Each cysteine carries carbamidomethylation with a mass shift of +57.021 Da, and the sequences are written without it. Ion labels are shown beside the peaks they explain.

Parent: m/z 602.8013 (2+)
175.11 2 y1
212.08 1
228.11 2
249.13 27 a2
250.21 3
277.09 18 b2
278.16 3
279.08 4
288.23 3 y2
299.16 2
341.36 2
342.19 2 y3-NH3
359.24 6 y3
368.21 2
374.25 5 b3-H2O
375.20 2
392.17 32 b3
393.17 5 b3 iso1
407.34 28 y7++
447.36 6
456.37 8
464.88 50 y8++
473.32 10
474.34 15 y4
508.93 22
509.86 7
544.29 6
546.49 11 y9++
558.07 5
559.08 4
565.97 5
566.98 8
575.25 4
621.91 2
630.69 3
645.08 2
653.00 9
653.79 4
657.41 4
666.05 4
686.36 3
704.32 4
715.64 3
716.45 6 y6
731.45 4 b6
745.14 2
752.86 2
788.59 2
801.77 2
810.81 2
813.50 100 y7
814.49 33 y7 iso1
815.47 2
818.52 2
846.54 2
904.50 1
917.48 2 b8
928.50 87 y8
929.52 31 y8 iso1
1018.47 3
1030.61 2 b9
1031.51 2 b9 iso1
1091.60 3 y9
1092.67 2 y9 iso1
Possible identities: {"LYDPNQDALR": "almost certain"}
Mods: none
Formula: C52H81N15O18
Theoretical neutral mass: 1203.5884 Da
Error: -0.3 ppm
Bond coverage: 8 of 9
Stretches of unproven order: N5-Q6

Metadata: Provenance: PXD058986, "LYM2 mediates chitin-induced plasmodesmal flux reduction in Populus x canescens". Derived from Populus tremula x Populus alba. The sample: strain: INRA 717-1B4; material: leaf; extract: chitin bead affinity pull-down, SDS-PAGE gel slice in-gel tryptic digest. The peptides result from digestion with trypsin. Acquired on LTQ Orbitrap Velos. Expect fragment mass errors of up to 0.5 m/z.